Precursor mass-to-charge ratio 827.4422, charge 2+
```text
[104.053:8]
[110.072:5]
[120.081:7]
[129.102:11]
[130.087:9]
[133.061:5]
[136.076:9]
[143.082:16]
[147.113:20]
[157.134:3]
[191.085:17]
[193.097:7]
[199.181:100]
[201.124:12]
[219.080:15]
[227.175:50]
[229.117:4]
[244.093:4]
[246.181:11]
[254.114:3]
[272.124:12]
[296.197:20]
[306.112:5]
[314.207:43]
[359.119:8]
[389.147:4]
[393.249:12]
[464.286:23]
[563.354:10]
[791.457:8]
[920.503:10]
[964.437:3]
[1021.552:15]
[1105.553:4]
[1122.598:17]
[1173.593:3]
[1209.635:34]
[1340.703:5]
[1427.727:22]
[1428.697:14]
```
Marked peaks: 104.053 immonium M, 120.081 immonium F, 129.102 y1-H2O, 130.087 y1-NH3, 147.113 y1, 191.085 SM-CO internal, 199.181 a2, 201.124 LS internal, 219.080 SM internal, 227.175 b2, 229.117 EV internal, 246.181 y2, 296.197 b3-H2O, 306.112 SMS internal, 314.207 b3, 393.249 y3, 464.286 y4, 563.354 y5, 791.457 y7, 920.503 y8, 1021.552 y9, 1122.598 y10, 1209.635 y11, 1427.727 y13
Assignment: ILSMSTTEEVVAFVK (0.99)
Modified residues: none
Formula: C74H124N16O24S
Mass error: +0.2 ppm
Matched intensity: 82%
Cleavages seen: 12 of 14
Species: Bacillus subtilis

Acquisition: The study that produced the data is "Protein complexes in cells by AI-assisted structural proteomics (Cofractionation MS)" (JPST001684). The biological source of the sample is Bacillus subtilis subsp. subtilis str. 168. Recorded for this sample: strain: 168. The digestion used trypsin. Spectra were acquired on Q Exactive.